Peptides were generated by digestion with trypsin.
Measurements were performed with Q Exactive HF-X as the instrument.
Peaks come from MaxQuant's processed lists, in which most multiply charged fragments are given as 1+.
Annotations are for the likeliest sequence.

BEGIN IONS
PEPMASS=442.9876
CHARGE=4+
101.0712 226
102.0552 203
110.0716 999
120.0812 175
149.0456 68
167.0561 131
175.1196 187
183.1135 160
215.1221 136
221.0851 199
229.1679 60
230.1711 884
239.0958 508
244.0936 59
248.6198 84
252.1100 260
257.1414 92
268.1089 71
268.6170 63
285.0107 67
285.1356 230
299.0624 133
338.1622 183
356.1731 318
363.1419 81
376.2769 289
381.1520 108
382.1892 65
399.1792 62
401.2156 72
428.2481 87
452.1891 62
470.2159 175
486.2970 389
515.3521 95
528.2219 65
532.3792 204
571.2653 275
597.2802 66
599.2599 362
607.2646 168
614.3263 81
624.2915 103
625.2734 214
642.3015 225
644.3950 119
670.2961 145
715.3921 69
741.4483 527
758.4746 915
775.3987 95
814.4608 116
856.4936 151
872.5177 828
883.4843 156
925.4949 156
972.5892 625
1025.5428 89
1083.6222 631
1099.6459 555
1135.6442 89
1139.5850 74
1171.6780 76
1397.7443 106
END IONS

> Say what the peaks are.
376.2769,y(1) +K(tmt)
532.3792,y(2) +R
758.4746,y(4) +PE
872.5177,y(5) +N
486.2970,y(6)²⁺ +V
1099.6459,y(7) +Q
356.1731,b(3) +AFH
470.2159,b(4) +N
599.2599,b(5) +E
670.2961,b(6) +A
515.3521,y(2)-NH3
644.3950,y(3)-NH3
741.4483,y(4)-NH3
428.2481,y(5)-NH3²⁺
338.1622,b(3)-H2O
571.2653,a(5)
642.3015,a(6)
244.0936,int NE
252.1100,int HN
257.1414,int FH-CO
285.1356,int FH
363.1419,int HNE-H2O
381.1520,int HNE
399.1792,int FHN
452.1891,int HNEA
528.2219,int FHNE
101.0712,Q immonium
102.0552,E immonium
110.0716,H immonium
120.0812,F immonium
230.1711,intact tag

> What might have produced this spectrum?
1) AFHNEAQVNPERK(tmt), confident

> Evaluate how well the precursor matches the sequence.
The expected m/z is 442.9878, making the error -0.4 ppm.